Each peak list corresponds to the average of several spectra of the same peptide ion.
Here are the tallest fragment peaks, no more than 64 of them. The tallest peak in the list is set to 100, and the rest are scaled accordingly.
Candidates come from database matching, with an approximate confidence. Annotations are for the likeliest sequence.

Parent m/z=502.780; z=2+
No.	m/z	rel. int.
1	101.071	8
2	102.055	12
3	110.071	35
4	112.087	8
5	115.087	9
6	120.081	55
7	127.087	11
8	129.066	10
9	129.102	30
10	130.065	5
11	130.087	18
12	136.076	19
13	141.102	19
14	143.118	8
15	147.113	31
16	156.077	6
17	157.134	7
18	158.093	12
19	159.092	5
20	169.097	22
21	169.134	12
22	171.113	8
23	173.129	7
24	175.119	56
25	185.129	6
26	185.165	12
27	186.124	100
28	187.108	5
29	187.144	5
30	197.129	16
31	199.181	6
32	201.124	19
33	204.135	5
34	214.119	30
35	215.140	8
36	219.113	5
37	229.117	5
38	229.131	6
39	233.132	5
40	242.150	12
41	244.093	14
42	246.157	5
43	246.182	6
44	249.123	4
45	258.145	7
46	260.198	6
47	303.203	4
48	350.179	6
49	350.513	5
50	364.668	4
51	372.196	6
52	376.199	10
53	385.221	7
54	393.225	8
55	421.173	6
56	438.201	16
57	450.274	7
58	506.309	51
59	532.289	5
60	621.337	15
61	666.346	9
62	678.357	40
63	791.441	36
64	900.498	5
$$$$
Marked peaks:
175.119: y1 +R
246.157: y2 +A
393.225: y3 +F
506.309: y4 +I
621.337: y5 +N(+0.98)
678.357: y6 +G
791.441: y7 +I
214.119: b2 +NV
158.093: y1-NH3
229.131: y2-NH3
376.199: y3-NH3
186.124: a2
143.118: internal-IG-CO
171.113: internal-IG
201.124: internal-N(+0.98)I-CO
219.113: internal-FA
229.117: internal-N(+0.98)I
112.087: imm. R-NH3
120.081: imm. F
Best candidate: NVIGN(+0.98)IFAR (firm)
Modified residues: deamidation on N5
Chemical formula: C45H73N13O13
Theoretical neutral mass: 1003.5451 Da
Intensity explained: 51%
Bond coverage: 7 of 8

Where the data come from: The sample was prepared from Escherichia coli. The fragments were produced by HCD.